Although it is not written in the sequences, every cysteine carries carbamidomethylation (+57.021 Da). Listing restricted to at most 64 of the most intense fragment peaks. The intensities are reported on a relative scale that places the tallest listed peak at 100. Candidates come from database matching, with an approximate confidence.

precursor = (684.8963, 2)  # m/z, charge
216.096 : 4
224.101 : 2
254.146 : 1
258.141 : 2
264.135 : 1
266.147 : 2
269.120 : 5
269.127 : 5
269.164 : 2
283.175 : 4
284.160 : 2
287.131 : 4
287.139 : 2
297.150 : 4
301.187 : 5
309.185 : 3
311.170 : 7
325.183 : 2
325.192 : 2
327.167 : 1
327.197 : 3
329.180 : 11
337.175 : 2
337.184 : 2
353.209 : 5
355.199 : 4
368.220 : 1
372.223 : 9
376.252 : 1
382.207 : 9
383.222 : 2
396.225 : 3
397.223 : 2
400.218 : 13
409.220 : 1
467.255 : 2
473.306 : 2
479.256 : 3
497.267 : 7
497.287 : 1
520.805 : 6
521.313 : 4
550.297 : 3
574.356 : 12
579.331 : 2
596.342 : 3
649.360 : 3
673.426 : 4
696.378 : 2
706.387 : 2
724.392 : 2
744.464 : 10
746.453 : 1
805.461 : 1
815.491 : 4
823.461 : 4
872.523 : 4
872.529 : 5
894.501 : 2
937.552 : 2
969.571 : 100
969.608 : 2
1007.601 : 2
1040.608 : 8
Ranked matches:
  AGSLAPGAAVTVAGVK [almost certain, 99%]
Modifications: none
Calculated mass: 1367.7773 Da
Precursor error: +0.6 ppm
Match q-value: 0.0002
Neutral mass: 1367.778 Da
Peak identities: {"b3": 216.096, "a4": 301.187, "b4-H2O": 311.170, "b4": 329.180, "a5": 372.223, "b5-H2O": 382.207, "internal PGAAV": 396.225, "b5": 400.218, "y5": 473.306, "b6-H2O": 479.256, "b6": 497.267, "y12 2+": 520.805, "y6": 574.356, "y7": 673.426, "b9": 696.378, "y8": 744.464, "y9": 815.491, "y10": 872.523, "y11": 969.571, "y12": 1040.608}

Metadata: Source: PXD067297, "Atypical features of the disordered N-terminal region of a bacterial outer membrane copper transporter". The sample was prepared from Caulobacter vibrioides NA1000. Sample conditions: strain: NA1000; medium: PYE. The protein sample was treated with trypsin for digestion. Instrument | timsTOF Pro.